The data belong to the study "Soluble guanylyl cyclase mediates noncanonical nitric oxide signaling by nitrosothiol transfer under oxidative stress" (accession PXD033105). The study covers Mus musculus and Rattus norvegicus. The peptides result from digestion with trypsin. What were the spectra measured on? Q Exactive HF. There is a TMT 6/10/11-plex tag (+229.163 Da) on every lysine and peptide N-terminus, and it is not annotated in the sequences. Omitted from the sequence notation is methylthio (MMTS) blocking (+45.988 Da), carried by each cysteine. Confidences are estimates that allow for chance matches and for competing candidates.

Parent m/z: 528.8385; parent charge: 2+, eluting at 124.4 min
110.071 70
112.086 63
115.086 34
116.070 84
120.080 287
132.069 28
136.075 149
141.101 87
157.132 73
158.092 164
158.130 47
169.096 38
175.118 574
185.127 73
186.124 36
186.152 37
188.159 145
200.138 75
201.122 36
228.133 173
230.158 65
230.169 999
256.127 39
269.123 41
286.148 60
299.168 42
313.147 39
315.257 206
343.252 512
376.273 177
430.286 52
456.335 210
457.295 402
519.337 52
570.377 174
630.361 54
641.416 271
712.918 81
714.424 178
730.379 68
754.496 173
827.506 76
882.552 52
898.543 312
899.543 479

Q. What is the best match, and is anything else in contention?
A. LNLALQR
Estimated probability: 0.95
Other possibilities: none close

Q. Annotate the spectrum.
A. {"112.086": "immonium R-NH3", "158.092": "y1-NH3", "175.118": "y1", "230.169": "intact tag", "286.148": "y2-NH3", "299.168": "internal NLA", "315.257": "a1", "343.252": "b1", "457.295": "b2", "570.377": "b3", "641.416": "b4", "714.424": "y6", "754.496": "b5", "882.552": "b6"}

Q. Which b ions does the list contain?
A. b1, b2, b3, b4, b5 and b6.

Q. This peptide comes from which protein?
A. Guanylate cyclase soluble subunit alpha-1 (Gucy1a1, Q9ERL9, Mus musculus), residues 89 to 95 (other genes whose proteins hold it: 2).

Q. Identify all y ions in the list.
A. y1 and y6.

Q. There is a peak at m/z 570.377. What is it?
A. The m/z 570.377 peak is b3, meaning the first 3 residues (LNL), charge 1+.